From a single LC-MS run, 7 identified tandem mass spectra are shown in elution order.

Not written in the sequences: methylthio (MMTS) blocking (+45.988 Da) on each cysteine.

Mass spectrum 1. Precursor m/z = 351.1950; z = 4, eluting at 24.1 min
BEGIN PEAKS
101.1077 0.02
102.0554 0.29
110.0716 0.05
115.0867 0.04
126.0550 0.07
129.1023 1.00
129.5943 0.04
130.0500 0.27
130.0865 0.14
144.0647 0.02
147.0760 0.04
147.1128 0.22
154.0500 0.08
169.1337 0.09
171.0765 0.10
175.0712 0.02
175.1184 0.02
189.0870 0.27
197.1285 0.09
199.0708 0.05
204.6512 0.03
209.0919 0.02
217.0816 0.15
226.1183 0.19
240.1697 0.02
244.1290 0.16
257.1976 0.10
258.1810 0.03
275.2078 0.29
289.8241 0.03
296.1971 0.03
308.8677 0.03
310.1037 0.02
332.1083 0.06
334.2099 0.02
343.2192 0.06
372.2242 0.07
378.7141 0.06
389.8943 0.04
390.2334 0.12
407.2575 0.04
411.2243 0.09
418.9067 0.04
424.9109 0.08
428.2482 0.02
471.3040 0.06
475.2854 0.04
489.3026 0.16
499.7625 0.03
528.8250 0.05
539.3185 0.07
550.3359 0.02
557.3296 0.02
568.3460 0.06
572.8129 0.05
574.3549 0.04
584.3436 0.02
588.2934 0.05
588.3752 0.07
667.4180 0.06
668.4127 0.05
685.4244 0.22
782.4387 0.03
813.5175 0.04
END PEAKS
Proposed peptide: [+42.0106]-SSEDKKPVVDKK
How sure: secure
Explained intensity: 76% | Bonds covered: 10 of 11 | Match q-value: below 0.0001 | Observed mass: 1400.751 Da
Ions assigned:
BEGIN PEAKS
101.1077 0.02 [immonium K]
102.0554 0.29 [a1]
110.0716 0.05 [?]
115.0867 0.04 [?]
126.0550 0.07 [?]
129.1023 1.00 [y1-H2O]
129.5943 0.04 [y2-NH3(2+)]
130.0500 0.27 [b1]
130.0865 0.14 [y1-NH3]
144.0647 0.02 [?]
147.0760 0.04 [?]
147.1128 0.22 [y1]
154.0500 0.08 [?]
169.1337 0.09 [internal PV-CO]
171.0765 0.10 [?]
175.0712 0.02 [?]
175.1184 0.02 [?]
189.0870 0.27 [a2]
197.1285 0.09 [internal PV]
199.0708 0.05 [b2-H2O]
204.6512 0.03 [?]
209.0919 0.02 [?]
217.0816 0.15 [b2]
226.1183 0.19 [?]
240.1697 0.02 [?]
244.1290 0.16 [internal DK]
257.1976 0.10 [y2-H2O]
258.1810 0.03 [y2-NH3]
275.2078 0.29 [y2]
289.8241 0.03 [?]
296.1971 0.03 [internal PVV]
308.8677 0.03 [?]
310.1037 0.02 [?]
332.1083 0.06 [internal SED]
334.2099 0.02 [y6-H2O(2+)]
343.2192 0.06 [y6(2+)]
372.2242 0.07 [y3-H2O]
378.7141 0.06 [?]
389.8943 0.04 [?]
390.2334 0.12 [y3]
407.2575 0.04 [?]
411.2243 0.09 [internal PVVD]
418.9067 0.04 [?]
424.9109 0.08 [y11(3+)]
428.2482 0.02 [?]
471.3040 0.06 [?]
475.2854 0.04 [?]
489.3026 0.16 [y4]
499.7625 0.03 [?]
528.8250 0.05 [y9(2+)]
539.3185 0.07 [internal PVVDK]
550.3359 0.02 [?]
557.3296 0.02 [?]
568.3460 0.06 [?]
572.8129 0.05 [?]
574.3549 0.04 [?]
584.3436 0.02 [y10-H2O(2+)]
588.2934 0.05 [?]
588.3752 0.07 [y5]
667.4180 0.06 [y6-H2O]
668.4127 0.05 [?]
685.4244 0.22 [y6]
782.4387 0.03 [?]
813.5175 0.04 [y7]
END PEAKS

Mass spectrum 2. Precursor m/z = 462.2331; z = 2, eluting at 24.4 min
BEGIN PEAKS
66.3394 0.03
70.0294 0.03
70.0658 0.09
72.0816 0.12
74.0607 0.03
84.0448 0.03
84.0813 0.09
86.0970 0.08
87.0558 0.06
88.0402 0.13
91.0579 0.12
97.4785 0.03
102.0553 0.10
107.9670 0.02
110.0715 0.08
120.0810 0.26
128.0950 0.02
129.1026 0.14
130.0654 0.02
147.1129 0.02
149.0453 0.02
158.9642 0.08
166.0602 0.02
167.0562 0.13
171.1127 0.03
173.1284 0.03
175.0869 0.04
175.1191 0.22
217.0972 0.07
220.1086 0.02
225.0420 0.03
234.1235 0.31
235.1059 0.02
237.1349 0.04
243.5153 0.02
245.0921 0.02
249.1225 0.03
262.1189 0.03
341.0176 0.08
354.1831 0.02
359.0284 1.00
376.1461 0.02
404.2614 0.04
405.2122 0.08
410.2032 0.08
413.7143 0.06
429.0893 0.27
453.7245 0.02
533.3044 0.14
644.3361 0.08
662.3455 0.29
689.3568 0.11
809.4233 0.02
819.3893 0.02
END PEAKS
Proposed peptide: NFEETKR
How sure: secure
Explained intensity: 37% | Bonds covered: 5 of 6 | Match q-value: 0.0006 | Observed mass: 922.452 Da
Ions assigned:
BEGIN PEAKS
66.3394 0.03 [?]
70.0294 0.03 [?]
70.0658 0.09 [?]
72.0816 0.12 [?]
74.0607 0.03 [immonium T]
84.0448 0.03 [immonium E-H2O]
84.0813 0.09 [immonium K-NH3]
86.0970 0.08 [?]
87.0558 0.06 [a1]
88.0402 0.13 [?]
91.0579 0.12 [?]
97.4785 0.03 [?]
102.0553 0.10 [immonium E]
107.9670 0.02 [?]
110.0715 0.08 [?]
120.0810 0.26 [immonium F]
128.0950 0.02 [?]
129.1026 0.14 [?]
130.0654 0.02 [?]
147.1129 0.02 [?]
149.0453 0.02 [?]
158.9642 0.08 [?]
166.0602 0.02 [?]
167.0562 0.13 [?]
171.1127 0.03 [?]
173.1284 0.03 [?]
175.0869 0.04 [?]
175.1191 0.22 [y1]
217.0972 0.07 [?]
220.1086 0.02 [?]
225.0420 0.03 [?]
234.1235 0.31 [a2]
235.1059 0.02 [?]
237.1349 0.04 [?]
243.5153 0.02 [?]
245.0921 0.02 [b2-NH3]
249.1225 0.03 [?]
262.1189 0.03 [b2]
341.0176 0.08 [?]
354.1831 0.02 [?]
359.0284 1.00 [?]
376.1461 0.02 [?]
404.2614 0.04 [y3]
405.2122 0.08 [y6(2+)]
410.2032 0.08 [?]
413.7143 0.06 [?]
429.0893 0.27 [?]
453.7245 0.02 [precursor-NH3(2+)]
533.3044 0.14 [y4]
644.3361 0.08 [y5-H2O]
662.3455 0.29 [y5]
689.3568 0.11 [?]
809.4233 0.02 [y6]
819.3893 0.02 [?]
END PEAKS

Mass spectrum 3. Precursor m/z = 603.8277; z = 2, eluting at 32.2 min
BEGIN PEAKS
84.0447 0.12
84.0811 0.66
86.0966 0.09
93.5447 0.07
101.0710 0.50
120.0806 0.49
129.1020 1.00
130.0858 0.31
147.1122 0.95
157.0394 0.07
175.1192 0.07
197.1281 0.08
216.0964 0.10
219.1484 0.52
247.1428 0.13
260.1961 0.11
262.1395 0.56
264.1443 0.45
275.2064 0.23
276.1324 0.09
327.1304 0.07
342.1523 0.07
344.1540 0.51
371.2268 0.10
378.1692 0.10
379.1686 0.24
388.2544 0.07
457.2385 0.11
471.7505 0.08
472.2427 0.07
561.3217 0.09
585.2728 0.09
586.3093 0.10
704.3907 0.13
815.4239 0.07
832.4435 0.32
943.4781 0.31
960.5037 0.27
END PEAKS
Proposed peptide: VFQQSNEVKK
How sure: secure
Explained intensity: 73% | Bonds covered: 5 of 9 | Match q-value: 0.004 | Observed mass: 1205.641 Da
Ions assigned:
BEGIN PEAKS
84.0447 0.12 [immonium E-H2O]
84.0811 0.66 [immonium K-NH3]
86.0966 0.09 [?]
93.5447 0.07 [?]
101.0710 0.50 [immonium Q]
120.0806 0.49 [immonium F]
129.1020 1.00 [y1-H2O]
130.0858 0.31 [y1-NH3]
147.1122 0.95 [y1]
157.0394 0.07 [?]
175.1192 0.07 [?]
197.1281 0.08 [?]
216.0964 0.10 [internal QS]
219.1484 0.52 [a2]
247.1428 0.13 [b2]
260.1961 0.11 [?]
262.1395 0.56 [?]
264.1443 0.45 [?]
275.2064 0.23 [y2]
276.1324 0.09 [internal FQ]
327.1304 0.07 [?]
342.1523 0.07 [?]
344.1540 0.51 [internal QQS]
371.2268 0.10 [?]
378.1692 0.10 [?]
379.1686 0.24 [?]
388.2544 0.07 [?]
457.2385 0.11 [?]
471.7505 0.08 [y8-H2O(2+)]
472.2427 0.07 [y8-NH3(2+)]
561.3217 0.09 [?]
585.2728 0.09 [?]
586.3093 0.10 [?]
704.3907 0.13 [y6]
815.4239 0.07 [y7-NH3]
832.4435 0.32 [y7]
943.4781 0.31 [y8-NH3]
960.5037 0.27 [y8]
END PEAKS

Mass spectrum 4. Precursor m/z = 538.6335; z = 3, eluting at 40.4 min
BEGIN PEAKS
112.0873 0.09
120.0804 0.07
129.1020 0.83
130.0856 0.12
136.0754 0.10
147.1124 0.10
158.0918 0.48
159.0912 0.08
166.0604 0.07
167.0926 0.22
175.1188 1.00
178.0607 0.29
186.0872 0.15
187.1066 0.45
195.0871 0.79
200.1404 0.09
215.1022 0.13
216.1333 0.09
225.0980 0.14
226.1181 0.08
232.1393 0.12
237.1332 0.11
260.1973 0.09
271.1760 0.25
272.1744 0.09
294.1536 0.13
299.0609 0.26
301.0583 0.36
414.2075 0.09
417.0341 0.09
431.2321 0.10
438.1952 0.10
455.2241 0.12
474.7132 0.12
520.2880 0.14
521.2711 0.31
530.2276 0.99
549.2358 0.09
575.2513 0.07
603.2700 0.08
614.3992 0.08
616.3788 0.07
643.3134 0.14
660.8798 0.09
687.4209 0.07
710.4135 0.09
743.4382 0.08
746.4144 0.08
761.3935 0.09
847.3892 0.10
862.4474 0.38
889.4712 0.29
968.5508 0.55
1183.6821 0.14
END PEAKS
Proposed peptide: GHVHSKPQENVILR
How sure: secure
Explained intensity: 35% | Bonds covered: 7 of 13 | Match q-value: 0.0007 | Observed mass: 1612.879 Da
Ions assigned:
BEGIN PEAKS
112.0873 0.09 [immonium R-NH3]
120.0804 0.07 [?]
129.1020 0.83 [?]
130.0856 0.12 [?]
136.0754 0.10 [?]
147.1124 0.10 [?]
158.0918 0.48 [y1-NH3]
159.0912 0.08 [?]
166.0604 0.07 [?]
167.0926 0.22 [a2]
175.1188 1.00 [y1]
178.0607 0.29 [?]
186.0872 0.15 [?]
187.1066 0.45 [?]
195.0871 0.79 [b2]
200.1404 0.09 [?]
215.1022 0.13 [?]
216.1333 0.09 [?]
225.0980 0.14 [?]
226.1181 0.08 [?]
232.1393 0.12 [?]
237.1332 0.11 [?]
260.1973 0.09 [?]
271.1760 0.25 [y2-NH3]
272.1744 0.09 [?]
294.1536 0.13 [b3]
299.0609 0.26 [?]
301.0583 0.36 [?]
414.2075 0.09 [?]
417.0341 0.09 [?]
431.2321 0.10 [?]
438.1952 0.10 [?]
455.2241 0.12 [?]
474.7132 0.12 [?]
520.2880 0.14 [?]
521.2711 0.31 [?]
530.2276 0.99 [?]
549.2358 0.09 [?]
575.2513 0.07 [?]
603.2700 0.08 [?]
614.3992 0.08 [y5]
616.3788 0.07 [?]
643.3134 0.14 [?]
660.8798 0.09 [y11(2+)]
687.4209 0.07 [?]
710.4135 0.09 [y12(2+)]
743.4382 0.08 [y6]
746.4144 0.08 [?]
761.3935 0.09 [?]
847.3892 0.10 [?]
862.4474 0.38 [?]
889.4712 0.29 [?]
968.5508 0.55 [y8]
1183.6821 0.14 [y10]
END PEAKS

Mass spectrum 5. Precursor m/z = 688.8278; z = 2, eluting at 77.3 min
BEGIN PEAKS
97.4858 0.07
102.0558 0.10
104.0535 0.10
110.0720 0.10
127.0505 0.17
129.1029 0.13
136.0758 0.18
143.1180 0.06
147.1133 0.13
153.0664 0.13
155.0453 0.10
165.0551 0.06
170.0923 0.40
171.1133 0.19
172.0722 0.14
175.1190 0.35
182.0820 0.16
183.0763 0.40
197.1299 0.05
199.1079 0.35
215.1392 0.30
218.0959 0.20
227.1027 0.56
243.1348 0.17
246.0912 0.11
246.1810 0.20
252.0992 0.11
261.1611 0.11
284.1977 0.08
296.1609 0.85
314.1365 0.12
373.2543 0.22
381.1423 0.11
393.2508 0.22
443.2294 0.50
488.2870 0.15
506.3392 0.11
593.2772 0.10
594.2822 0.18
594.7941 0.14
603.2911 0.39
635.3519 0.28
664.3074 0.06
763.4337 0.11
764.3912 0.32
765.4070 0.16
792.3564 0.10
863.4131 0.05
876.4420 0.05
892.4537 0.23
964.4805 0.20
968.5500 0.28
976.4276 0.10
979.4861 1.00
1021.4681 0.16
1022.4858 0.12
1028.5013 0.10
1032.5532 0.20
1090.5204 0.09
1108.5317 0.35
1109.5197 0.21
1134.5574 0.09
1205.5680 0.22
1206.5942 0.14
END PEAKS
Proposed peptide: GNPESQEFDVVR
How sure: secure
Explained intensity: 34% | Bonds covered: 9 of 11 | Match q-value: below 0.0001 | Observed mass: 1375.641 Da
Ions assigned:
BEGIN PEAKS
97.4858 0.07 [?]
102.0558 0.10 [immonium E]
104.0535 0.10 [?]
110.0720 0.10 [?]
127.0505 0.17 [?]
129.1029 0.13 [?]
136.0758 0.18 [?]
143.1180 0.06 [?]
147.1133 0.13 [?]
153.0664 0.13 [?]
155.0453 0.10 [b2-NH3]
165.0551 0.06 [?]
170.0923 0.40 [?]
171.1133 0.19 [?]
172.0722 0.14 [b2]
175.1190 0.35 [y1]
182.0820 0.16 [?]
183.0763 0.40 [?]
197.1299 0.05 [?]
199.1079 0.35 [?]
215.1392 0.30 [?]
218.0959 0.20 [?]
227.1027 0.56 [?]
243.1348 0.17 [?]
246.0912 0.11 [?]
246.1810 0.20 [?]
252.0992 0.11 [b3-NH3]
261.1611 0.11 [?]
284.1977 0.08 [?]
296.1609 0.85 [?]
314.1365 0.12 [internal PES]
373.2543 0.22 [y3]
381.1423 0.11 [b4-NH3]
393.2508 0.22 [?]
443.2294 0.50 [?]
488.2870 0.15 [y4]
506.3392 0.11 [?]
593.2772 0.10 [?]
594.2822 0.18 [y10-H2O(2+)]
594.7941 0.14 [?]
603.2911 0.39 [y10(2+)]
635.3519 0.28 [y5]
664.3074 0.06 [?]
763.4337 0.11 [?]
764.3912 0.32 [y6]
765.4070 0.16 [?]
792.3564 0.10 [?]
863.4131 0.05 [?]
876.4420 0.05 [?]
892.4537 0.23 [y7]
964.4805 0.20 [?]
968.5500 0.28 [?]
976.4276 0.10 [?]
979.4861 1.00 [y8]
1021.4681 0.16 [?]
1022.4858 0.12 [?]
1028.5013 0.10 [?]
1032.5532 0.20 [?]
1090.5204 0.09 [y9-H2O]
1108.5317 0.35 [y9]
1109.5197 0.21 [?]
1134.5574 0.09 [?]
1205.5680 0.22 [y10]
1206.5942 0.14 [?]
END PEAKS

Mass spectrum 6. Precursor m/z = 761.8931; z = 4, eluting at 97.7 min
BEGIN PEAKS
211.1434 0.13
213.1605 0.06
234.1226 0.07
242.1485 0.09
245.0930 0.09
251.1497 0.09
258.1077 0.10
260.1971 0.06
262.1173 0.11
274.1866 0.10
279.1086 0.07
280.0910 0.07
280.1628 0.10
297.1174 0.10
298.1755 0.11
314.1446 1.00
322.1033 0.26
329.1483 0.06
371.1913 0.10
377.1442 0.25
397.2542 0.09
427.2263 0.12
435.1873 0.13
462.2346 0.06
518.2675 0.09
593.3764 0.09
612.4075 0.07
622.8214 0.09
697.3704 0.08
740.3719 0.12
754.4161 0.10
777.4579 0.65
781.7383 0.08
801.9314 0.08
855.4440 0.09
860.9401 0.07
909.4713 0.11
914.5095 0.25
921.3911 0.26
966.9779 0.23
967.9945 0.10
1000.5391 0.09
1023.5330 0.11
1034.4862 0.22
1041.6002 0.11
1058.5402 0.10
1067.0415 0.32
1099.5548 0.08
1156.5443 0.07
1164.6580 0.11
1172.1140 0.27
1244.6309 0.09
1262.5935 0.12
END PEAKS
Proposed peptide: NAQLSTSPLSLDNTSVHDHIHPSPVHLK
How sure: secure
Explained intensity: 57% | Bonds covered: 14 of 27 | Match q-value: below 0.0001 | Observed mass: 3043.543 Da
Ions assigned:
BEGIN PEAKS
211.1434 0.13 [internal PL]
213.1605 0.06 [?]
234.1226 0.07 [?]
242.1485 0.09 [internal QL]
245.0930 0.09 [?]
251.1497 0.09 [internal HI]
258.1077 0.10 [?]
260.1971 0.06 [y2]
262.1173 0.11 [?]
274.1866 0.10 [?]
279.1086 0.07 [?]
280.0910 0.07 [?]
280.1628 0.10 [internal SPL-H2O]
297.1174 0.10 [b3-NH3]
298.1755 0.11 [internal SPL]
314.1446 1.00 [b3]
322.1033 0.26 [?]
329.1483 0.06 [?]
371.1913 0.10 [?]
377.1442 0.25 [?]
397.2542 0.09 [y3]
427.2263 0.12 [b4]
435.1873 0.13 [?]
462.2346 0.06 [?]
518.2675 0.09 [internal PSPVH]
593.3764 0.09 [y5]
612.4075 0.07 [?]
622.8214 0.09 [?]
697.3704 0.08 [?]
740.3719 0.12 [?]
754.4161 0.10 [?]
777.4579 0.65 [y7]
781.7383 0.08 [y21(3+)]
801.9314 0.08 [y14(2+)]
855.4440 0.09 [?]
860.9401 0.07 [?]
909.4713 0.11 [y16(2+)]
914.5095 0.25 [y8]
921.3911 0.26 [?]
966.9779 0.23 [y17(2+)]
967.9945 0.10 [?]
1000.5391 0.09 [?]
1023.5330 0.11 [y18(2+)]
1034.4862 0.22 [?]
1041.6002 0.11 [?]
1058.5402 0.10 [y19-NH3(2+)]
1067.0415 0.32 [y19(2+)]
1099.5548 0.08 [?]
1156.5443 0.07 [?]
1164.6580 0.11 [y10]
1172.1140 0.27 [y21(2+)]
1244.6309 0.09 [?]
1262.5935 0.12 [?]
END PEAKS

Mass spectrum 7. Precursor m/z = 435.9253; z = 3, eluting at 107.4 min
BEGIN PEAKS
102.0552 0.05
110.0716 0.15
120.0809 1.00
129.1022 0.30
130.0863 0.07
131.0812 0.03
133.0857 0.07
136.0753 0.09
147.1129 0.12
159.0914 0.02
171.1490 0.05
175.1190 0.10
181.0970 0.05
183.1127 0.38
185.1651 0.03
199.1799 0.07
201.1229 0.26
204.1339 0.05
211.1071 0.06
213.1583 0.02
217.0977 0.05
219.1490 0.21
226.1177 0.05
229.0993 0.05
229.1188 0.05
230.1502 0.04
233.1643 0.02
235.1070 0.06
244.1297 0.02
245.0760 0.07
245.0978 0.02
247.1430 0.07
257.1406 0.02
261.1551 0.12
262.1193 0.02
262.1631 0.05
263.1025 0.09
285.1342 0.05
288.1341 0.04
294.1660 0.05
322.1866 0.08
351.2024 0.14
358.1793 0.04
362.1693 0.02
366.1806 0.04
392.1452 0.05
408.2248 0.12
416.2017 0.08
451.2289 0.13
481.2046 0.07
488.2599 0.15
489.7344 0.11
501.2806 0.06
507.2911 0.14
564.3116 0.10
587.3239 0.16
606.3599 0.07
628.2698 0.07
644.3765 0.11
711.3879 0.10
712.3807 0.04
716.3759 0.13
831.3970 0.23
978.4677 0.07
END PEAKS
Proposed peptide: TKLPM[+15.9949]IVVFNK
How sure: secure
Explained intensity: 35% | Bonds covered: 7 of 10 | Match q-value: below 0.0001 | Observed mass: 1304.754 Da
Ions assigned:
BEGIN PEAKS
102.0552 0.05 [?]
110.0716 0.15 [?]
120.0809 1.00 [immonium F]
129.1022 0.30 [y1-H2O]
130.0863 0.07 [y1-NH3]
131.0812 0.03 [y2(2+)]
133.0857 0.07 [?]
136.0753 0.09 [?]
147.1129 0.12 [y1]
159.0914 0.02 [?]
171.1490 0.05 [?]
175.1190 0.10 [?]
181.0970 0.05 [?]
183.1127 0.38 [?]
185.1651 0.03 [?]
199.1799 0.07 [?]
201.1229 0.26 [?]
204.1339 0.05 [?]
211.1071 0.06 [?]
213.1583 0.02 [?]
217.0977 0.05 [?]
219.1490 0.21 [?]
226.1177 0.05 [?]
229.0993 0.05 [?]
229.1188 0.05 [?]
230.1502 0.04 [b2]
233.1643 0.02 [?]
235.1070 0.06 [?]
244.1297 0.02 [y2-NH3]
245.0760 0.07 [?]
245.0978 0.02 [?]
247.1430 0.07 [?]
257.1406 0.02 [?]
261.1551 0.12 [y2]
262.1193 0.02 [?]
262.1631 0.05 [?]
263.1025 0.09 [?]
285.1342 0.05 [?]
288.1341 0.04 [?]
294.1660 0.05 [b5(2+)]
322.1866 0.08 [?]
351.2024 0.14 [?]
358.1793 0.04 [internal LPM[+15.9949]]
362.1693 0.02 [?]
366.1806 0.04 [?]
392.1452 0.05 [?]
408.2248 0.12 [y3]
416.2017 0.08 [?]
451.2289 0.13 [?]
481.2046 0.07 [?]
488.2599 0.15 [?]
489.7344 0.11 [?]
501.2806 0.06 [?]
507.2911 0.14 [y4]
564.3116 0.10 [?]
587.3239 0.16 [b5]
606.3599 0.07 [y5]
628.2698 0.07 [?]
644.3765 0.11 [?]
711.3879 0.10 [?]
712.3807 0.04 [?]
716.3759 0.13 [?]
831.3970 0.23 [?]
978.4677 0.07 [?]
END PEAKS
Probably co-isolated: EVVFDEVHFGK (3+), giving 204.13 = y2, 229.12 = b2, 351.20 = y3, 488.26 = y4, 716.38 = y6, 831.40 = y7, 978.47 = y8

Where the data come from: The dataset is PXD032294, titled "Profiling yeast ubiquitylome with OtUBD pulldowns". The biological material was derived from Saccharomyces cerevisiae. Experimental condition: material: whole cell lysate, affinity pulldown eluate; medium: YPD; time: mid-exponential phase. Enzyme used for proteolysis: trypsin. Spectra were acquired on Q Exactive.